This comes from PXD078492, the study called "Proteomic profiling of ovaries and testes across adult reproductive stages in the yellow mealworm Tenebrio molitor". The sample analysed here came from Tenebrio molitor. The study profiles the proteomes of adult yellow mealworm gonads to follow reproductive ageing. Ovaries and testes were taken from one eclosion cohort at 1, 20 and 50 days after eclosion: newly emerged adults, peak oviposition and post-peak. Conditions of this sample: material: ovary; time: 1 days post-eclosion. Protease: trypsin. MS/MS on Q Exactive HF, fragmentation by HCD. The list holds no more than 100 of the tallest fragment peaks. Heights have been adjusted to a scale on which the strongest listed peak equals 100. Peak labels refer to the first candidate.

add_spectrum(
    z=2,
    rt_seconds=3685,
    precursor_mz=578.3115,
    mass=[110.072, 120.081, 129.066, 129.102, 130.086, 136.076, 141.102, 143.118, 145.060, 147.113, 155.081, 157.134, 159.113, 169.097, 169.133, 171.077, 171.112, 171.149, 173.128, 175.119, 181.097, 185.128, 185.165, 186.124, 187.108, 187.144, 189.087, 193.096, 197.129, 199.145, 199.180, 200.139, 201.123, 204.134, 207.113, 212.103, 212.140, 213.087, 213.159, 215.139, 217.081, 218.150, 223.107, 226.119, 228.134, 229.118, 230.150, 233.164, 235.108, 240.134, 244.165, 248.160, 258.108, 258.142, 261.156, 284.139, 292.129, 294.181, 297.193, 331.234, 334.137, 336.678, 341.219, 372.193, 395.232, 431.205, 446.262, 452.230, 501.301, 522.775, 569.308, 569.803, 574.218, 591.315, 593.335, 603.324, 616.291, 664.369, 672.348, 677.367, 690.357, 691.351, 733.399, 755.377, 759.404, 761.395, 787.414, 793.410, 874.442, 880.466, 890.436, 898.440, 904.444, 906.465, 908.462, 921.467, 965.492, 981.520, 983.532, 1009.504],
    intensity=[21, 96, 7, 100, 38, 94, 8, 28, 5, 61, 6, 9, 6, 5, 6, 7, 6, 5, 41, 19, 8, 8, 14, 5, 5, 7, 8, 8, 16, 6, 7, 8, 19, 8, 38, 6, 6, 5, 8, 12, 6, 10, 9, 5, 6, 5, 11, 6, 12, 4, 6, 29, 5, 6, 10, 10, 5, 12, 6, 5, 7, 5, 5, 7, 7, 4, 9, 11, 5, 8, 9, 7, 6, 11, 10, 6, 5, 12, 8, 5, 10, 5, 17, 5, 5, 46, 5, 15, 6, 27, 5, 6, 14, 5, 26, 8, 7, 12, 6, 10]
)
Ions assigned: 120.081 -> Imm-F, 129.102 -> y1-H2O, 130.086 -> y1-NH3, 147.113 -> y1, 230.150 -> y2-H2O, 248.160 -> y2, 336.678 -> b6-H2O^2, 372.193 -> b7-H2O^2, 395.232 -> y3, 569.308 -> parent-H2O^2, 569.803 -> parent-NH3^2, 603.324 -> b5, 672.348 -> b6-H2O, 690.357 -> b6, 733.399 -> a7, 761.395 -> b7, 880.466 -> a8, 908.462 -> b8, 981.520 -> a9, 1009.504 -> b9
Peptide call: RGEIFSAFTK
Estimated probability: 99%
Calculated monoisotopic mass: 1154.6084 Da; Matched intensity: 40%; Cleavages seen: 5 of 9; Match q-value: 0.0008; Order not shown by the fragments: R1-F5
Likely co-fragmented peptide: AYQEAFDIAK, 2+, precursor 578.29. Ions: 218.150 -> y2, 235.108 -> b2, 331.234 -> y3, 446.262 -> y4, 664.369 -> y6, 793.410 -> y7, 921.467 -> y8